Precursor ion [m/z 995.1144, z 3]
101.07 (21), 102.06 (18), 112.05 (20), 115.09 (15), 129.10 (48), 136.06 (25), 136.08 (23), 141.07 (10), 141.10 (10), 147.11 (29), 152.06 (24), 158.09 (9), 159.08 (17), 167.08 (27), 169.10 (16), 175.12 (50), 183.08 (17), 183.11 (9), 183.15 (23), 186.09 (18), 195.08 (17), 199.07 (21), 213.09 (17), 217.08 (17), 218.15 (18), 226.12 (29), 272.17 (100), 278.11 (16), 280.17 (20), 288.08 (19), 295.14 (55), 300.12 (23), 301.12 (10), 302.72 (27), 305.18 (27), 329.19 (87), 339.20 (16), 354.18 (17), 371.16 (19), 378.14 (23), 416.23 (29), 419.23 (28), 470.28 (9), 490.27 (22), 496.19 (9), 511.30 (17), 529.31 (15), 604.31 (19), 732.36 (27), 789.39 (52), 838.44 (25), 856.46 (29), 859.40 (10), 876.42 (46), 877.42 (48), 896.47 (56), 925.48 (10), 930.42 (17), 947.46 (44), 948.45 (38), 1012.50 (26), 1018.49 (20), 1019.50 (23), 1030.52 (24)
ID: LS[Phospho]ETASSPIQNGTSEANNASSPTELSPGR with an M+1 precursor
Confidence: 30%
Not ruled out: LSETASS[Phospho]PIQNGTSEANNASSPTELSPGR with an M+1 precursor (15%); LSET[Phospho]ASSPIQNGTSEANNASSPTELSPGR with an M+1 precursor (10%); LSETASS[Phospho]PIQN[Deamidated]GTSEANNASSPTELSPGR (10%)
Fragment assignments, taking the likeliest candidate: {"imm. Q": 101.07, "imm. E": 102.06, "y(1)-17": 158.09, "y(1)": 175.12, "b(2)-98": 183.11, "y(3)": 329.19, "internal PIQ": 339.20, "y(4)": 416.23, "y(5)-18": 511.30, "y(5)": 529.31, "y(8)-18": 838.44, "y(8)": 856.46, "y(17)(2+)": 859.40, "y(9)-18": 925.48, "y(10)-18": 1012.50, "y(10)": 1030.52}

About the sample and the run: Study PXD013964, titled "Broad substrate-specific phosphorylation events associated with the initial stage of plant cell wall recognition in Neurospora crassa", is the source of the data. Sample origin: Neurospora crassa. The sample: strain: FGSC 2489; genotype: wild type; medium: Vogel's salts, pre-grown on 2% sucrose; treatment: D-glucose; dose: 2 mM; time: 2 minute; extract: IMAC phosphopeptide enrichment. Proteins were cut into peptides with trypsin. Mass spectrometer: Q Exactive.